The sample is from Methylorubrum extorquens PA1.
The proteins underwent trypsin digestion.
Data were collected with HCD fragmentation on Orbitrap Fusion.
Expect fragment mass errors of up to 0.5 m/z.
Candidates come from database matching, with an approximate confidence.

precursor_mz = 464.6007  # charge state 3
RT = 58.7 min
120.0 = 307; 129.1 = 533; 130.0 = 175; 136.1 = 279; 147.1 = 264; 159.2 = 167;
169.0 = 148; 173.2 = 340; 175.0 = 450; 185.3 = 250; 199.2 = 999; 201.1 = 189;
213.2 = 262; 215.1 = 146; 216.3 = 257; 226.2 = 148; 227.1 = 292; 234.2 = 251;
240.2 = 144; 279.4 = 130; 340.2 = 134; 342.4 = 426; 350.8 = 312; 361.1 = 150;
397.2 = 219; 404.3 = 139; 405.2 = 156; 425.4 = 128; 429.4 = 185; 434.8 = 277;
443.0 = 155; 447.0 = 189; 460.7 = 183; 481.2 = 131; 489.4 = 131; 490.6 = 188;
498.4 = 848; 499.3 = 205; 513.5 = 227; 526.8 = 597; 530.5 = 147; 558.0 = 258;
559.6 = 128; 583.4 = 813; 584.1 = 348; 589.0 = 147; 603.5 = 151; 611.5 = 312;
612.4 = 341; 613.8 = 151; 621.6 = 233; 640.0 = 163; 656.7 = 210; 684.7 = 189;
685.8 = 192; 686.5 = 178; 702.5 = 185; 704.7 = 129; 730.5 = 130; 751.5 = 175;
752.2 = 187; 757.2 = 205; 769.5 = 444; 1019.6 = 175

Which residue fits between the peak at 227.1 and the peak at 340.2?
The interval measures 113.1 and matches leucine or isoleucine (L/I), residue mass 113.1.

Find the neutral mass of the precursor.
M = (m/z − 1.00728) × 3 = 1390.780 Da.

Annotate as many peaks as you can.
y1 +K (147.1), y2 +S (234.2), y9++ (526.8), y10++ +I (583.4), y11++ +L (640.0), b2 +LL (227.1), b3 +I (340.2), b6 +GVD (611.5), y1-H2O (129.1), y2-H2O (216.3), y3 or b4 (397.2), b9-H2O++ or y8-H2O++ (489.4), y8++ or b9++ (498.4), imm(Y) (136.1)

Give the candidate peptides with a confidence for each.
LLIGVDRLDYSK (prob. 0.99)